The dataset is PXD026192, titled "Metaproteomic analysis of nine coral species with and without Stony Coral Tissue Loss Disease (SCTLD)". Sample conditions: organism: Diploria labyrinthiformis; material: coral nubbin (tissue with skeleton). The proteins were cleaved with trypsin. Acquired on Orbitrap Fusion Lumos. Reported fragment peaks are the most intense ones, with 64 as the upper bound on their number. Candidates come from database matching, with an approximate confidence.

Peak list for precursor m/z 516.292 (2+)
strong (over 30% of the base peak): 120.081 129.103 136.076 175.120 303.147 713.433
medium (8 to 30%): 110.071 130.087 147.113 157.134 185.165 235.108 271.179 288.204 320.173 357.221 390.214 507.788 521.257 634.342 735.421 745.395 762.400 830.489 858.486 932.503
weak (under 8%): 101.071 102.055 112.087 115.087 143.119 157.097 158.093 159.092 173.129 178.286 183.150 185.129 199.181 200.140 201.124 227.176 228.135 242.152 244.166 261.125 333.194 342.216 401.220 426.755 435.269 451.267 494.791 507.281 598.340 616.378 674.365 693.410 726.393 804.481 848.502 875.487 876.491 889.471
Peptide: VGLQLMGWK, probability 0.99
Mods: none
Elemental formula: C48H78N12O11S
Monoisotopic mass: 1030.5634 Da
Intensity explained: 20%
Bond coverage: 8 of 8
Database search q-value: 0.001
Measured neutral mass: 1030.569 Da
Assignments: Imm-Q = 101.07; a2 = 129.10; y1-NH3 = 130.09; y1 = 147.11; b2 = 157.10; Imm-W = 159.09; y2 = 333.19; y3 = 390.21; precursor-H2O^2 = 507.28; y4 = 521.26; y5 = 634.34; y6 = 762.40; y7 = 875.49; y8 = 932.50